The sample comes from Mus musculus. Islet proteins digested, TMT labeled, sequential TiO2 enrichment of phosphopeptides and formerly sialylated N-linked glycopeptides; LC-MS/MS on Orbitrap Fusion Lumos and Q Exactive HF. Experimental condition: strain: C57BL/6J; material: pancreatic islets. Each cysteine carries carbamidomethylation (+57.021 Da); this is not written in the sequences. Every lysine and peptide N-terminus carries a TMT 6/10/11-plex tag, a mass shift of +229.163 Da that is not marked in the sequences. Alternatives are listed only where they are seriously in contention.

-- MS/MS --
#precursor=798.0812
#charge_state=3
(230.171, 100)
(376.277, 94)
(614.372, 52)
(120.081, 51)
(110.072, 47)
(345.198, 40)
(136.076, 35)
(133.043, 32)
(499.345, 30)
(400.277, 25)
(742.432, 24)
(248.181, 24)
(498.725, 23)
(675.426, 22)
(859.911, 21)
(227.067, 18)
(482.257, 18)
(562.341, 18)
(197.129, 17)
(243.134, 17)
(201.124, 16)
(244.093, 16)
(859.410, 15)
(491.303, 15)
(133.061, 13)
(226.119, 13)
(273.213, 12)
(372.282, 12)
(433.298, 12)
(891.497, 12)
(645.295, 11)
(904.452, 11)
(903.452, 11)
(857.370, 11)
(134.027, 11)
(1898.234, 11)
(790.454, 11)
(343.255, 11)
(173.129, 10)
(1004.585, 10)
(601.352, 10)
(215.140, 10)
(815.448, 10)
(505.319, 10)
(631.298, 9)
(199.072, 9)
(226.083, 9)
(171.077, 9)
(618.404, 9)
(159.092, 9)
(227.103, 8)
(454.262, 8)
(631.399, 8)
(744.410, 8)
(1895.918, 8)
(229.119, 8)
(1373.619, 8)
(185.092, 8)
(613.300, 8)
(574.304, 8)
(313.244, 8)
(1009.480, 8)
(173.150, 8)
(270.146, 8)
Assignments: 376.277 y1 +K; 491.303 y2 +N[Deamidated]; 562.341 y3 +A; 675.426 y4 +L; 790.454 y5 +D; 891.497 y6 +T; 1004.585 y7 +L; 345.198 b1 +D; 482.257 b2 +H; 613.300 b3 +M; 857.370 b5 +ED; 645.295 b8 2+ +RFE; 859.410 b12 2+; 498.725 b6-NH3 2+; 454.262 a2; 110.072 H immonium; 120.081 F immonium; 230.171 tag ion; 859.911 b12 2+ 13C
Best hit: DHMEDRFEVLTDLAN[Deamidated]K, 0.99
Mods: deamidation on N15; Explained intensity: 46%; From protein: Protein phosphatase 1L (Ppm1l, Q8BHN0); Organism: Mus musculus; Residues whose order the peaks leave open: E4-D5, R6-E8